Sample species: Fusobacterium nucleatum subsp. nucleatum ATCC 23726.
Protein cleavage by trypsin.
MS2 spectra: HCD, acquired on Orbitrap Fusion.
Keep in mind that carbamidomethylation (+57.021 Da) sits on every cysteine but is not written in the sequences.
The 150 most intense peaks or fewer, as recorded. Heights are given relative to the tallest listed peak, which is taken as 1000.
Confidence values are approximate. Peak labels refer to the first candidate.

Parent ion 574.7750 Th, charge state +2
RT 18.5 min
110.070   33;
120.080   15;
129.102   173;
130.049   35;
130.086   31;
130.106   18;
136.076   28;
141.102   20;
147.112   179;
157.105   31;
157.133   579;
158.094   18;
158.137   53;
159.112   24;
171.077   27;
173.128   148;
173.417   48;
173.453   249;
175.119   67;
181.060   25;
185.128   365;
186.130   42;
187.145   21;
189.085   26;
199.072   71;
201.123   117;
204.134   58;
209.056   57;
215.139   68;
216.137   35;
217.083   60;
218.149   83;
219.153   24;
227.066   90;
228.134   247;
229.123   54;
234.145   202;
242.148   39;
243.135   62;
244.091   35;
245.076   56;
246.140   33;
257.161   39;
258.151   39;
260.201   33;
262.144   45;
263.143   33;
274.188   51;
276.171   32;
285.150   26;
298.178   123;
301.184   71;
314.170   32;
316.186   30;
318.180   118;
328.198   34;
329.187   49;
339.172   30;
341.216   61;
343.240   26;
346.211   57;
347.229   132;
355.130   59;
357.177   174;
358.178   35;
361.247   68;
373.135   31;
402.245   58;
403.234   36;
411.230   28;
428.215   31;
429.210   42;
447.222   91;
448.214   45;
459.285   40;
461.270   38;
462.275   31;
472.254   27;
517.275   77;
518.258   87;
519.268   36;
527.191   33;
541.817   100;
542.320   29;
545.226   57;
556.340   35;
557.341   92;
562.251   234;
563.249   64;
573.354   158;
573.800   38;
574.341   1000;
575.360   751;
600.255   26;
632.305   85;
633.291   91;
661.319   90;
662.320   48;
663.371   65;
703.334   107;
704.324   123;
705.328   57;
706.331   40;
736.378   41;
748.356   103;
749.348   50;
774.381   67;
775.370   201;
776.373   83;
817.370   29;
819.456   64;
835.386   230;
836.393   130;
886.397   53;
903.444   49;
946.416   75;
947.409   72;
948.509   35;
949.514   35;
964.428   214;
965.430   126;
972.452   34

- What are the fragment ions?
  147.112 → y1 +K
204.134 → y2 +G
318.180 → y3 +N
447.222 → y4 +E
562.251 → y5 +D
661.319 → y6 +V
748.356 → y7 +S
835.386 → y8 +S
964.428 → y9 +E
185.128 → b2 +AL
314.170 → b3 +E
129.102 → y1-H2O
130.086 → y1-NH3
429.210 → y4-H2O
545.226 → y5-NH3
817.370 → y8-H2O
946.416 → y9-H2O
157.133 → a2
130.106 → y1-H2O isotope
158.137 → a2 isotope
186.130 → b2 isotope
563.249 → y5 isotope
662.320 → y6 isotope
836.393 → y8 isotope
965.430 → y9 isotope

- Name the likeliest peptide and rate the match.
  ALESSVDENGK
Assignment confidence: high

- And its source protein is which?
  S-adenosylmethionine:tRNA ribosyltransferase-isomerase (queA, Q8R620), residues 269 to 279.

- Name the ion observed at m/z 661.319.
  It is y6 at m/z 661.319: the last 6 residues (VDENGK), charge 1+.

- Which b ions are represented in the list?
  b2 and b3.